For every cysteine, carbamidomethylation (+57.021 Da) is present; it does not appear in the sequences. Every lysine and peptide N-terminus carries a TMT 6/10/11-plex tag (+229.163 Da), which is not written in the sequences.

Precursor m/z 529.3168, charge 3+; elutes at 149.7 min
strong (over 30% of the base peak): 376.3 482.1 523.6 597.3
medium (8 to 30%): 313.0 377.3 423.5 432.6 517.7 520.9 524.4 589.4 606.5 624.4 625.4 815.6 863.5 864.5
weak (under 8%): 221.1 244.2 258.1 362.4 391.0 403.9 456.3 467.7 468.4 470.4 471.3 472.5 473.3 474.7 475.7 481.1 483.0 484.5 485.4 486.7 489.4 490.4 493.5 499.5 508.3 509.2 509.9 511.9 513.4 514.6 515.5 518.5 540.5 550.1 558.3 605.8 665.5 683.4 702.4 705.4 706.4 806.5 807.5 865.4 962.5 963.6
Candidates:
1) QLSFTGVTFK, probability 0.99
Elemental formula: C69[13C]8H122N14[15N]2O19; Cleavages seen: 4 of 9; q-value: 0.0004; From protein: Protein strawberry notch homolog 1 (SBNO1, A3KN83); Location: 535-544; Precursor neutral mass: 1584.929 Da; Order not shown by the fragments: Q1-T5, T8-F9
Peak assignments: {"313.0": "y3^2", "376.3": "y1", "377.3": "y1 M+1", "423.5": "b6-H2O^2", "432.6": "b6^2 or y6-H2O^2", "482.1": "b7^2", "597.3": "b9-H2O^2", "624.4": "y3", "806.5": "b5", "863.5": "b6", "864.5": "y6-NH3", "865.4": "y6-NH3 M+1", "962.5": "b7"}

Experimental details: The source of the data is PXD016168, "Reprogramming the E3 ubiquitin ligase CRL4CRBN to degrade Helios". Material from Homo sapiens was analysed. The peptides come from proteins digested with trypsin. Spectra were acquired by CID fragmentation; the instrument was Orbitrap Fusion Lumos. Expect fragment mass errors of up to 0.5 m/z.